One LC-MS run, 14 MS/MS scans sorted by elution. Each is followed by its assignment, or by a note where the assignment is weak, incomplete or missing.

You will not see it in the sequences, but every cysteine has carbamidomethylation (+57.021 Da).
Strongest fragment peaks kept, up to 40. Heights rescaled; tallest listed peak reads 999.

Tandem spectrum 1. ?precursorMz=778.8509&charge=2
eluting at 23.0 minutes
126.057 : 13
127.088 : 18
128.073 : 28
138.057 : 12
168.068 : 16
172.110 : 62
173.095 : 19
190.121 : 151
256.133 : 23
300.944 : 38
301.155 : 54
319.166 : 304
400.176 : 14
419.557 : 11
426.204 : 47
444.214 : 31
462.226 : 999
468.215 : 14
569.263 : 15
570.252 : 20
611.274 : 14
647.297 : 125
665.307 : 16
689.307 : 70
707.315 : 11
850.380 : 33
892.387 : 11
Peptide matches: unassigned

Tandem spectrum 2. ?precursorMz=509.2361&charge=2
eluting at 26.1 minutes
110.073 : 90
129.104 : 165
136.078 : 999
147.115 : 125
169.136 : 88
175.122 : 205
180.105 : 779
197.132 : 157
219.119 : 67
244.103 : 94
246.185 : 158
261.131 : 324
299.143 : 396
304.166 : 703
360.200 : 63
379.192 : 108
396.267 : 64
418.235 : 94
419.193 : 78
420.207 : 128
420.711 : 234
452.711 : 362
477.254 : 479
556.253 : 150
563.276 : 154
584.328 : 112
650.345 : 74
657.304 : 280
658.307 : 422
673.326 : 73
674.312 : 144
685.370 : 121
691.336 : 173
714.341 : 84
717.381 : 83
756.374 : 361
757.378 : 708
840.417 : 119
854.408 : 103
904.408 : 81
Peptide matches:
  YYQSDDVK - fair, 70%
What each peak is: 147.12: y1, 246.19: y2, 563.28: y5, 691.34: y6, 673.33: y6-H2O, 674.31: y6-NH3, 419.19: y7-NH3++, 299.14: a2, 136.08: Y immonium

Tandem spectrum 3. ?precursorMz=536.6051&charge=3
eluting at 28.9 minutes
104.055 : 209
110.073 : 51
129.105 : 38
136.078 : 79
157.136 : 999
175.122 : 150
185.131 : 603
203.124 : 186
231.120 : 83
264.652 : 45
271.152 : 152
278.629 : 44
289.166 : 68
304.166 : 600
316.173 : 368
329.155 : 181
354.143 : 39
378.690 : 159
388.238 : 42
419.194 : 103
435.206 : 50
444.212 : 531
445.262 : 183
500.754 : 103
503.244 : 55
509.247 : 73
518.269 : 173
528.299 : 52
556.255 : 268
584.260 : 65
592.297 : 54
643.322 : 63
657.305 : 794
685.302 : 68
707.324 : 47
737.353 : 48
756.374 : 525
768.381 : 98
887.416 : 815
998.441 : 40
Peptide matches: no confident match

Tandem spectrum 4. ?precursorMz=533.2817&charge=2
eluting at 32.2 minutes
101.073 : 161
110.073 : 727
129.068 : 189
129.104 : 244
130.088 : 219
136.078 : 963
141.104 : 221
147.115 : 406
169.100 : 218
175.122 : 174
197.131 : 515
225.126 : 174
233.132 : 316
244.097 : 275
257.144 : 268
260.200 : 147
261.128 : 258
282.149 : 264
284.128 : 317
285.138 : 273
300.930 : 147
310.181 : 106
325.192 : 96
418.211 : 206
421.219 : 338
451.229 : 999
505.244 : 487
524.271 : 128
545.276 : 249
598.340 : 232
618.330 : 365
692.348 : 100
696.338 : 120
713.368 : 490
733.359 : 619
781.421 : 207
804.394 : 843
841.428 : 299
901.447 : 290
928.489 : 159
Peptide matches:
  (-17.03)-QIGADNSHLK - fair, 75%
What each peak is: 147.12: y1, 260.20: y2, 598.34: y5, 713.37: y6, 841.43: y8, 421.22: y8++, 225.13: b2, 282.15: b3, 129.10: y1-H2O, 130.09: y1-NH3, 696.34: y6-NH3, 197.13: a2, 524.27: p-H2O++, 244.10: internal-GAD, 101.07: Q immonium, 110.07: H immonium
Probably co-isolated: YPADLSGGER (2+), giving 175.12: y1, 261.13: b2, 418.21: y4, 505.24: y5, 618.33: y6, 733.36: y7, 804.39: y8, 901.45: y9

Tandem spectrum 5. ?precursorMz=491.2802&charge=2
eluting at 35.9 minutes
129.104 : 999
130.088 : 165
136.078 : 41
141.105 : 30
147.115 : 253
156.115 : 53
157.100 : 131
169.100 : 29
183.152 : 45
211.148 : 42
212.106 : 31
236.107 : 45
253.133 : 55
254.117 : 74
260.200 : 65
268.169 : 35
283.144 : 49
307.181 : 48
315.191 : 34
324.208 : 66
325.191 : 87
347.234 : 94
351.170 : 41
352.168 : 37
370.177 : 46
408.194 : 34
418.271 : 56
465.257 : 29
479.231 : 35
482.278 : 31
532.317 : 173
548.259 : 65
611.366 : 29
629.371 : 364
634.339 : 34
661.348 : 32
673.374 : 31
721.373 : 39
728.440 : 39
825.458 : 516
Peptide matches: unknown

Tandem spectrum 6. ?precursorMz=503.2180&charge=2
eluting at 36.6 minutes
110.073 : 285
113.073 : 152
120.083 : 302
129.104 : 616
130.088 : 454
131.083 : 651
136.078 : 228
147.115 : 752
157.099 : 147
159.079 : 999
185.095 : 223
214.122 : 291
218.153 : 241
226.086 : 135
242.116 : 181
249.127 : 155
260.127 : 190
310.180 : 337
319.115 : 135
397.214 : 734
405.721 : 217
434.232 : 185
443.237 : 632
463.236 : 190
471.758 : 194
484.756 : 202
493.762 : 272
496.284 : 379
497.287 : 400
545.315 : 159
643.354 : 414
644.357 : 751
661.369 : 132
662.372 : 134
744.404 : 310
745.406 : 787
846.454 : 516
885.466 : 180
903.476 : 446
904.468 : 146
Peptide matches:
  NEENEENK - speculative, 30%
What each peak is: 147.12: y1, 260.13: y4++, 130.09: y1-NH3, 226.09: b2-H2O

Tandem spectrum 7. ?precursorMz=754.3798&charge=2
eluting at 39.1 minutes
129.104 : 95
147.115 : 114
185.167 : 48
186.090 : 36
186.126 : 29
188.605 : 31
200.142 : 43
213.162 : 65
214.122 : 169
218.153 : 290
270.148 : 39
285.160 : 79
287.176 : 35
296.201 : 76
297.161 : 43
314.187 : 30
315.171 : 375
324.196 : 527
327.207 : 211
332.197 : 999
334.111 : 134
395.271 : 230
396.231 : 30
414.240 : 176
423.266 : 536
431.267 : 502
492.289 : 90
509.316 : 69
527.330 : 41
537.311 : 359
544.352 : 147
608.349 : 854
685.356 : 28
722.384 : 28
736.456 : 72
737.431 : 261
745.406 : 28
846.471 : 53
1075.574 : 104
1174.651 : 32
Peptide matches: none found

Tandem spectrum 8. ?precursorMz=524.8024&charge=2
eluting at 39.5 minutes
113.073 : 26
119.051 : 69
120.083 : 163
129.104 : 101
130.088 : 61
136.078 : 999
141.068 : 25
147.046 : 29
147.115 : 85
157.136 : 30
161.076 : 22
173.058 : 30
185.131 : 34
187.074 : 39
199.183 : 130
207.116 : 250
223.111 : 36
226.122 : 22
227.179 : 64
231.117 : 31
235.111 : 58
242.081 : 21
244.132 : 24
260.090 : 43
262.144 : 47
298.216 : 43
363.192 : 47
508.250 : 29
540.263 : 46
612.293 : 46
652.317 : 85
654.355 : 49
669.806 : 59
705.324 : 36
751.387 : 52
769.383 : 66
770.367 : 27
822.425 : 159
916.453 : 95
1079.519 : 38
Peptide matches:
  IIAVGTTSMR - fair, 65%
What each peak is: 652.32: y6, 751.39: y7, 822.43: y8, 227.18: b2, 298.22: b3, 199.18: a2

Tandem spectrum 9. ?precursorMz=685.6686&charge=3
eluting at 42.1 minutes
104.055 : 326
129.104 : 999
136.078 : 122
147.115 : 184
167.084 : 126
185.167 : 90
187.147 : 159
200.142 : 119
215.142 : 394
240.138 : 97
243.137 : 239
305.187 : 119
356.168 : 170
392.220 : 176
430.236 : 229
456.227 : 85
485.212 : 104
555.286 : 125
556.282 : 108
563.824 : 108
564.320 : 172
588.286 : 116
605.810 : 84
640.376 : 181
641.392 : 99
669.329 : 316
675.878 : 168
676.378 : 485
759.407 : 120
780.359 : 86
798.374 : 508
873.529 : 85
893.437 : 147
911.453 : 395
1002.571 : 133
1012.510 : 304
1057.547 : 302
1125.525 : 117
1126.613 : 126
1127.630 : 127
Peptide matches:
  QDIQNKGEETLM(+15.99)M(+15.99)LNMK - speculative, 10%
  QDIQNKGEETLMM(+15.99)LNM(+15.99)K - speculative, 5%
  QDIQNKGEETLM(+15.99)MLNM(+15.99)K - speculative, 5%
What each peak is for the leading candidate: 147.12: y1, 1125.53: b10-H2O, 104.06: M immonium

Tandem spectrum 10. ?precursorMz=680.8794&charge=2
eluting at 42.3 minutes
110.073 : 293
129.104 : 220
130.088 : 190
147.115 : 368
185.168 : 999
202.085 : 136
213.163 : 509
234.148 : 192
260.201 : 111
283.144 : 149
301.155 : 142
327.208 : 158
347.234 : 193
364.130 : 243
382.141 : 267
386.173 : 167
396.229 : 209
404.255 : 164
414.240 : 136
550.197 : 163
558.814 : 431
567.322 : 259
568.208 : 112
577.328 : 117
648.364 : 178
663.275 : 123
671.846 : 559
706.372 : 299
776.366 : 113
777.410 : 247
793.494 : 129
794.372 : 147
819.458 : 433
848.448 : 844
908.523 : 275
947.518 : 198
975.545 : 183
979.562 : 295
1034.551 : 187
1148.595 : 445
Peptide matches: no peptide assigned

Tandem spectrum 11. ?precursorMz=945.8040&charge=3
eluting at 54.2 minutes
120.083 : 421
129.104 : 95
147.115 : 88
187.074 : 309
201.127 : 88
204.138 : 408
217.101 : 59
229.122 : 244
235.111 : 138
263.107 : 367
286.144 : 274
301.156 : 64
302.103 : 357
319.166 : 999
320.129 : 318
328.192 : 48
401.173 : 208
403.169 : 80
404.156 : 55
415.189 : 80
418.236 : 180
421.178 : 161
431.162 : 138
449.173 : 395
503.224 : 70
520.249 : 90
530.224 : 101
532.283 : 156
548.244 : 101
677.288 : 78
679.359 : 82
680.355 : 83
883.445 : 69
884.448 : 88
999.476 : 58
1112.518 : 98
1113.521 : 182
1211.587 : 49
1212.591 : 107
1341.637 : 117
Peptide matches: no reliable match

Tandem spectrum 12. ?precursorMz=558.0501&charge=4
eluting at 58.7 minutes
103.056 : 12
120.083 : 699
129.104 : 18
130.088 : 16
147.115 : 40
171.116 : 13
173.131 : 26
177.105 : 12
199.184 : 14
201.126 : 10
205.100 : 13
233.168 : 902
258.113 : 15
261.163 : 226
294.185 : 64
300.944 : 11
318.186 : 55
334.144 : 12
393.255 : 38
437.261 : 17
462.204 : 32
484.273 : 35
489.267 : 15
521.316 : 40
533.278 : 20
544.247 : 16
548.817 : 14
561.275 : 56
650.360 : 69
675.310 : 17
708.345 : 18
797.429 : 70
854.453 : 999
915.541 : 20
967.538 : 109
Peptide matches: unknown

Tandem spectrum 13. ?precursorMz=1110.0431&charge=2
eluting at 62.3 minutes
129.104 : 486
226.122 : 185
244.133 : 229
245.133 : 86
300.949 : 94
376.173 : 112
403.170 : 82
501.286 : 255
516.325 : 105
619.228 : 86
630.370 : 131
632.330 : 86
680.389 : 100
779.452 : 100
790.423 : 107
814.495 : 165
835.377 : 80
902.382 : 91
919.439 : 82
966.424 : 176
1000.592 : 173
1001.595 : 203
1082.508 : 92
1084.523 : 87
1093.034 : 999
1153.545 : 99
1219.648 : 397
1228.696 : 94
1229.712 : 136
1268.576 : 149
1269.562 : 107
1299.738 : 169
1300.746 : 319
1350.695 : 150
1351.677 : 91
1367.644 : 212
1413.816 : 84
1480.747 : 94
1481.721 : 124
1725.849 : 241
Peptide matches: unknown

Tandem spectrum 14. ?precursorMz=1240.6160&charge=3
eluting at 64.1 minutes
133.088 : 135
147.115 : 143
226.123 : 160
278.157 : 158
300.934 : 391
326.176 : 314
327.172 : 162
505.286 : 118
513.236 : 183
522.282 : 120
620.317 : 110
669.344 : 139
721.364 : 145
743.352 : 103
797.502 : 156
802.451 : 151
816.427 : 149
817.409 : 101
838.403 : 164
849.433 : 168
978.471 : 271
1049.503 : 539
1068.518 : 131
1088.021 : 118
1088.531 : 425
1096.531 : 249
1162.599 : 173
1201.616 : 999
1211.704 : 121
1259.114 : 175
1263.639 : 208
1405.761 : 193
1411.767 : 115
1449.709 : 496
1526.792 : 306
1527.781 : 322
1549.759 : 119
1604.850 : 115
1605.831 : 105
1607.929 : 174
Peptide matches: no peptide assigned

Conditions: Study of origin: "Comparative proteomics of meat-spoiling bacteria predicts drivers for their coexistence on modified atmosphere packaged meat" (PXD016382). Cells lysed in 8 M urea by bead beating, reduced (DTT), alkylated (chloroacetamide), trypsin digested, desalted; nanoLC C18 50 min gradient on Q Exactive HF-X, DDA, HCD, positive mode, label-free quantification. Sample conditions: material: bacterial cells; medium: meat simulation medium; time: exponential growth phase. The protease used was trypsin. Acquired on Q Exactive HF-X with HCD.